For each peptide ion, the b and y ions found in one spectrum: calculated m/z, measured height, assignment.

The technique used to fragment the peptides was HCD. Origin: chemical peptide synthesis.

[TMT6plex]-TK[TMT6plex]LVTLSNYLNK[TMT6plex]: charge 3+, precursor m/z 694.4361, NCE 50
#1 331.218 = 34 b1
#2 344.742 = 80 b2++
#3 376.276 = 57 y1
#4 401.284 = 100 b3++
#5 450.818 = 82 b4++
#6 490.319 = 72 y2
#7 501.342 = 66 b5++
#8 557.884 = 16 b6++
#9 601.400 = 12 b7++
#10 603.403 = 33 y3
#11 658.421 = 5 b8++
#12 688.476 = 48 b2
#13 766.466 = 9 y4
#14 801.560 = 40 b3
#15 880.509 = 3 y5
#16 900.628 = 19 b4
#17 967.541 = 4 y6
#18 1001.676 = 12 b5
#19 1080.625 = 1 y7
#20 1114.760 = 3 b6
#21 1201.792 = 2 b7
#22 1315.835 = 3 b8

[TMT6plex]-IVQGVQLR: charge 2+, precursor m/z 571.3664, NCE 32
#1 175.119 = 100 y1
#2 288.203 = 12 y2
#3 343.254 = 45 b1
#4 416.262 = 4 y3
#5 442.323 = 19 b2
#6 570.381 = 14 b3
#7 572.352 = 17 y5
#8 627.403 = 29 b4
#9 700.410 = 19 y6
#10 726.471 = 40 b5
#11 799.478 = 67 y7
#12 854.530 = 40 b6
#13 967.614 = 17 b7

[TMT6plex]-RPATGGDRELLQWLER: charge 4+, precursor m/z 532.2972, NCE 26
#1 175.119 = 53 y1
#2 193.639 = 7 b1++
#3 277.684 = 2 b3++
#4 302.166 = 2 y4++
#5 304.162 = 4 y2
#6 328.208 = 4 b4++
#7 347.531 = 13 b8+++
#8 366.195 = 3 y5++
#9 386.271 = 3 b1
#10 390.546 = 10 b9+++
#11 417.246 = 9 y3
#12 428.240 = 5 b10+++
#13 442.743 = 23 b7++
#14 465.935 = 4 b11+++
#15 508.621 = 19 b12+++
#16 520.794 = 5 b8++
#17 570.648 = 22 b13+++
#18 580.972 = 7 y15+++
#19 603.325 = 21 y4
#20 608.342 = 26 b14+++
#21 621.851 = 17 y9++
#22 651.357 = 100 b15+++
#23 698.399 = 2 b11++
#24 707.875 = 3 y11++
#25 731.383 = 13 y5
#26 736.386 = 13 y12++
#27 762.428 = 7 b12++
#28 786.910 = 6 y13++
#29 844.468 = 3 y6
#30 855.468 = 5 b13++
#31 870.955 = 4 y15++
#32 912.010 = 2 b14++
#33 957.552 = 3 y7
#34 1086.594 = 1 y8

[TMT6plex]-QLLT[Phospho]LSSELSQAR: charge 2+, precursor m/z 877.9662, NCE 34
#1 175.119 = 33 y1
#2 246.156 = 6 y2
#3 358.229 = 100 b1
#4 374.215 = 6 y3
#5 461.247 = 10 y4
#6 471.313 = 73 b2
#7 574.331 = 27 y5
#8 584.397 = 52 b3
#9 703.373 = 5 y6
#10 790.405 = 13 y7
#11 965.527 = 2 b6
#12 990.521 = 42 y9
#13 1171.535 = 3 y10
#14 1181.602 = 2 b8
#15 1397.704 = 3 y12
#16 1580.813 = 2 b12

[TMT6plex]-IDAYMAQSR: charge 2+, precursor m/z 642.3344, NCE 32
#1 175.119 = 61 y1
#2 262.151 = 7 y2
#3 343.254 = 36 b1
#4 390.210 = 4 y3
#5 458.281 = 86 b2
#6 461.247 = 7 y4
#7 529.318 = 31 b3
#8 592.287 = 11 y5
#9 692.382 = 67 b4
#10 755.350 = 19 y6
#11 823.422 = 60 b5
#12 826.388 = 100 y7
#13 894.459 = 49 b6
#14 941.415 = 78 y8
#15 1022.518 = 22 b7
#16 1109.550 = 18 b8

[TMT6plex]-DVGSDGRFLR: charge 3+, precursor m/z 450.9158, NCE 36
#1 175.119 = 37 y1
#2 288.203 = 7 y2
#3 296.190 = 2 y4++
#4 324.701 = 100 y5++
#5 345.197 = 26 b1
#6 382.214 = 1 y6++
#7 425.730 = 2 y7++
#8 435.271 = 27 y3
#9 444.266 = 14 b2
#10 454.241 = 4 y8++
#11 458.738 = 12 b7++
#12 501.287 = 20 b3
#13 503.775 = 31 y9++
#14 532.272 = 3 b8++
#15 588.319 = 11 b4
#16 588.814 = 3 b9++
#17 703.346 = 39 b5
#18 760.367 = 3 b6
#19 850.453 = 2 y7

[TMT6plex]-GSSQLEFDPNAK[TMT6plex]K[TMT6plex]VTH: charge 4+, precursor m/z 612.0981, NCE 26
#1 156.077 = 11 y1
#2 257.124 = 7 y2
#3 451.619 = 100 y8+++
#4 461.256 = 7 b3
#5 489.961 = 11 y9+++
#6 538.984 = 18 y10+++
#7 571.377 = 4 y6++
#8 581.998 = 7 y11+++
#9 589.314 = 64 b4
#10 619.693 = 7 y12+++
#11 628.398 = 4 y7++
#12 676.924 = 96 y8++
#13 697.400 = 4 b13+++
#14 702.398 = 25 b5
#15 730.423 = 7 b14+++
#16 734.438 = 29 y9++
#17 764.105 = 7 b15+++
#18 807.972 = 46 y10++
#19 831.441 = 21 b6
#20 872.493 = 21 y11++
#21 929.035 = 4 y12++
#22 1093.536 = 18 b8

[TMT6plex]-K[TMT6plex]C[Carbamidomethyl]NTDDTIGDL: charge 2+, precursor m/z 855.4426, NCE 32
#1 132.102 = 2 y1
#2 247.129 = 2 y2
#3 539.292 = 34 b5++
#4 587.428 = 3 b1
#5 596.805 = 100 b6++
#6 647.329 = 59 b7++
#7 703.871 = 19 b8++
#8 732.382 = 13 b9++
#9 789.895 = 44 b10++
#10 861.502 = 2 b3
#11 1077.576 = 2 b5
#12 1192.603 = 7 b6
#13 1293.651 = 3 b7

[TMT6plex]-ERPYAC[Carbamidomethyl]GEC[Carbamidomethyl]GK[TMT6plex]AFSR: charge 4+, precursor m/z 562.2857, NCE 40
#1 175.119 = 100 y1
#2 258.161 = 31 b2++
#3 262.151 = 18 y2
#4 359.213 = 14 b1
#5 388.219 = 6 b4++
#6 409.219 = 16 y3
#7 419.261 = 6 y5++
#8 423.737 = 12 b5++
#9 447.772 = 14 y6++
#10 480.257 = 20 y4
#11 503.753 = 14 b6++
#12 515.314 = 10 b2
#13 527.787 = 43 y7++
#14 532.263 = 25 b7++
#15 589.629 = 43 b11+++
#16 592.308 = 18 y8++
#17 596.785 = 43 b8++
#18 613.308 = 45 b12+++
#19 620.819 = 57 y9++
#20 629.977 = 10 y14+++
#21 662.331 = 24 b13+++
#22 676.800 = 8 b9++
#23 691.341 = 55 b14+++
#24 700.834 = 65 y10++
#25 705.311 = 10 b10++
#26 736.353 = 49 y11++
#27 817.884 = 14 y12++
#28 866.411 = 33 y13++
#29 944.461 = 6 y14++
#30 1192.562 = 6 b8

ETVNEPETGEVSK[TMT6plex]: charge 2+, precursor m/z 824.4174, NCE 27
#1 231.098 = 5 b2
#2 330.166 = 4 b3
#3 376.276 = 8 y1
#4 444.209 = 9 b4
#5 463.308 = 25 y2
#6 538.295 = 46 y8++
#7 562.376 = 18 y3
#8 573.251 = 29 b5
#9 602.817 = 8 y9++
#10 659.838 = 10 y10++
#11 691.419 = 5 y4
#12 709.372 = 6 y11++
#13 748.440 = 23 y5
#14 849.488 = 15 y6
#15 900.395 = 3 b8
#16 978.531 = 5 y7
#17 1075.583 = 100 y8
#18 1204.626 = 5 y9
#19 1318.669 = 7 y10

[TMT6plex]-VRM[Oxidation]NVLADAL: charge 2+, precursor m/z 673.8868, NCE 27
#1 132.102 = 2 y1
#2 203.139 = 4 y2
#3 318.166 = 2 y3
#4 329.239 = 1 b1
#5 389.203 = 1 y4
#6 423.247 = 4 b5++
#7 479.789 = 8 b6++
#8 515.307 = 13 b7++
#9 572.821 = 100 b8++
#10 608.339 = 40 b9++
#11 958.571 = 1 b6
#12 1029.608 = 1 b7

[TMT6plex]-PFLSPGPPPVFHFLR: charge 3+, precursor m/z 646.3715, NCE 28
#1 175.119 = 4 y1
#2 286.669 = 3 y4++
#3 288.203 = 1 y2
#4 360.203 = 2 y5++
#5 435.271 = 5 y3
#6 458.264 = 7 y7++
#7 474.291 = 6 b2
#8 506.790 = 36 y8++
#9 555.316 = 99 y9++
#10 572.330 = 6 y4
#11 583.827 = 6 y10++
#12 587.375 = 23 b3
#13 632.353 = 48 y11++
#14 674.407 = 58 b4
#15 675.870 = 3 y12++
#16 719.399 = 8 y5
#17 751.922 = 2 b12++
#18 818.467 = 4 y6
#19 825.456 = 1 b13++
#20 828.482 = 100 b6
#21 881.998 = 1 b14++
#22 915.520 = 39 y7
#23 925.534 = 2 b7
#24 1012.573 = 53 y8
#25 1109.625 = 5 y9
#26 1166.647 = 5 y10
#27 1263.700 = 1 y11